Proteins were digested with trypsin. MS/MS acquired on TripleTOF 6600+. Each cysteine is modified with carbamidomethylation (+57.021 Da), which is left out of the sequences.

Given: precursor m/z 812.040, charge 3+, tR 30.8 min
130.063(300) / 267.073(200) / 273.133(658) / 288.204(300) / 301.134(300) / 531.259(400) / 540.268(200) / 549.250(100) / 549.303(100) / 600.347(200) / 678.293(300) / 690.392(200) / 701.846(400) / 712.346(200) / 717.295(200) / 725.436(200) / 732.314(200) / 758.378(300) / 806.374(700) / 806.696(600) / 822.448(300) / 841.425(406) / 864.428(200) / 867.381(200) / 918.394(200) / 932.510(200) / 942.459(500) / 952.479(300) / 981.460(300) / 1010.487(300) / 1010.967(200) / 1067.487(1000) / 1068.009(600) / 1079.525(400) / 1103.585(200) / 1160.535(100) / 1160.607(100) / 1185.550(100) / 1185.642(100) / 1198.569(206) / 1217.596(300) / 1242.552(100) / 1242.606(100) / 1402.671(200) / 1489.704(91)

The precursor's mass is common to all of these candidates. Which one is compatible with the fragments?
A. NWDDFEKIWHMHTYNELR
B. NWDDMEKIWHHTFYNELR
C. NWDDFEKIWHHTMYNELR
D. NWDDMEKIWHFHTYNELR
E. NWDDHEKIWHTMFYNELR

Best fit: B
For the b and y ions, the match counts are 5 for A, 13 for B, 5 for C, 11 for D and 6 for E.

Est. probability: 99%
What each peak is:
a2+ 273.133
y2+ 288.204
b2+ 301.134
y8-H2O++ 531.259
y8++ 540.268
int. HTFY 549.250
b10++ 678.293
y10++ 701.846
y11++ 758.378
prec-NH3+++ 806.374
y6+ 841.425
y7+ 942.459
y14++ 952.479
y16++ 1067.487
y8+ 1079.525
y17++ 1160.535
y9-H2O+ 1198.569
y10+ 1402.671